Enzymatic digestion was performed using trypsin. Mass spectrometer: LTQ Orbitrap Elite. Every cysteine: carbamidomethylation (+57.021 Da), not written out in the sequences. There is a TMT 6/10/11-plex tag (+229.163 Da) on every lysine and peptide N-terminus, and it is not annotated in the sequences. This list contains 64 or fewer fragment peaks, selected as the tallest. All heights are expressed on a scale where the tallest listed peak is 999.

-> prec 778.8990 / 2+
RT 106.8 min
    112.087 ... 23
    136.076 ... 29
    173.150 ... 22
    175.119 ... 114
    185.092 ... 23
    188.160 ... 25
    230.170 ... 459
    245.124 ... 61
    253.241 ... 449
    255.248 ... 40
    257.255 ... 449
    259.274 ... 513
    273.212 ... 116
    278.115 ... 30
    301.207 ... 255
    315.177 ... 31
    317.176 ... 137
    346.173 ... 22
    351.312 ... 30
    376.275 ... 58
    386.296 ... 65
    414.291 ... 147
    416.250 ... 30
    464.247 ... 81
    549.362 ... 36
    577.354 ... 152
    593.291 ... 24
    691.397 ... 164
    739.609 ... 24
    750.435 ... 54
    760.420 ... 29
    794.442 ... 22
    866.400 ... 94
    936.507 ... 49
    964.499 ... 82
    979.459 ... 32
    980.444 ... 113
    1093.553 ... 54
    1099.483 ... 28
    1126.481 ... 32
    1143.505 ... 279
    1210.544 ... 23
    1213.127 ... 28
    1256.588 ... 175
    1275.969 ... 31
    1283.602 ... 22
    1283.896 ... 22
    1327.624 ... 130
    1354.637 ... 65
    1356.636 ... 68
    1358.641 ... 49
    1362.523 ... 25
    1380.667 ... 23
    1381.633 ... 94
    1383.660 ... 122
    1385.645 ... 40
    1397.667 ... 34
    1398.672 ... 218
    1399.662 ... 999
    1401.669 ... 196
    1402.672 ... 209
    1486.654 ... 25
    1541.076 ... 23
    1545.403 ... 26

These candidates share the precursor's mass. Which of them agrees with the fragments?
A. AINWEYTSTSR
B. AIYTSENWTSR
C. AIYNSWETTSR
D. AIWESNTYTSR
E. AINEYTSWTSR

C

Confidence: 99%
Assignments:
cleaved tag: 230.170
y9: 1143.505
b1: 301.207
y10: 1256.588
b4: 691.397
b3: 577.354
b2: 414.291
a1: 273.212
y1: 175.119
y8: 980.444
y7: 866.400
b6: 964.499
y4: 464.247
a2: 386.296
y2-NH3: 245.124
b7: 1093.553
a6: 936.507
a3: 549.362
y9-NH3: 1126.481
b5-H2O: 760.420
immonium Y: 136.076
y5: 593.291
immonium R-NH3: 112.087
y3-NH3: 346.173